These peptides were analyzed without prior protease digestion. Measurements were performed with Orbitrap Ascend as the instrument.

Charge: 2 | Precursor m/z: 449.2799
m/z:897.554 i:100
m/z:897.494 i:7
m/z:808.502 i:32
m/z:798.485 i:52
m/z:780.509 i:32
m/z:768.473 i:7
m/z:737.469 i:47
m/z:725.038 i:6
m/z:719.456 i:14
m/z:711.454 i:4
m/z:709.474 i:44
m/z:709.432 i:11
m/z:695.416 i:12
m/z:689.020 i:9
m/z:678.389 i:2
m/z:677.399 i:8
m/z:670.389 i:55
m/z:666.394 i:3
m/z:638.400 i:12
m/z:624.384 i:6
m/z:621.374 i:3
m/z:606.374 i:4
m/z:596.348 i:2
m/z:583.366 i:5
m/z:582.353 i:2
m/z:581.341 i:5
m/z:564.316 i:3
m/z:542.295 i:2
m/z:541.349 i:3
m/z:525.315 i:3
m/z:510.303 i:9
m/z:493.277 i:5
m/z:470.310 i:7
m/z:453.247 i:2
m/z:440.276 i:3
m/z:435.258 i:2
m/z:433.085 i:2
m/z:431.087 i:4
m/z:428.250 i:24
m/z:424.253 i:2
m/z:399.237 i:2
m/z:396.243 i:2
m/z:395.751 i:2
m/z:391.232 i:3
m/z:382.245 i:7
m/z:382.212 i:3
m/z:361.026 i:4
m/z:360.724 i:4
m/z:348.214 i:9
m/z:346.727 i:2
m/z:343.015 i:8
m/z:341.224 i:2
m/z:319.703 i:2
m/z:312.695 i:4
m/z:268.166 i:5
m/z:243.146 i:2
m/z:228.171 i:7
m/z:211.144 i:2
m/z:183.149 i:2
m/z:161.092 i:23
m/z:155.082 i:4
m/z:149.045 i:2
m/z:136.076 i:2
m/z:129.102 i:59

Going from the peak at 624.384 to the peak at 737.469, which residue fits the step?
The spacing of 113.085 matches leucine or isoleucine (L/I), whose residue mass is 113.084.

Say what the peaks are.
[(161.09, "y(2) +AA"), (428.25, "y(5) +PGI"), (542.30, "y(6) +N"), (670.39, "y(7) +K"), (798.49, "y(8) +K"), (228.17, "b(2) +VK"), (470.31, "b(4) +KN"), (624.38, "b(6) +PG"), (312.70, "b(6)²⁺"), (737.47, "b(7) +I"), (808.50, "b(8) +A"), (391.23, "y(8)-NH3²⁺"), (211.14, "b(2)-NH3"), (606.37, "b(6)-H2O"), (719.46, "b(7)-H2O"), (360.72, "b(7)-NH3²⁺"), (395.75, "b(8)-H2O²⁺"), (396.24, "b(8)-NH3²⁺"), (709.47, "a(7)"), (780.51, "a(8)"), (440.28, "precursor-H2O²⁺"), (897.55, "precursor"), (155.08, "internal-PG"), (243.15, "internal-KN"), (268.17, "internal-PGI")]

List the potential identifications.
VKKNPGIAA
Conf.: secure, 99%

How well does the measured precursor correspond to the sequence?
Theoretical m/z = 449.2795, thus error = +1.0 ppm.

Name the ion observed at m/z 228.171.
The ion b(2) gives the peak at m/z 228.171; it corresponds to the first 2 residues (VK), charge 1+.

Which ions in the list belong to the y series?
y2, y5, y6, y7 and y8.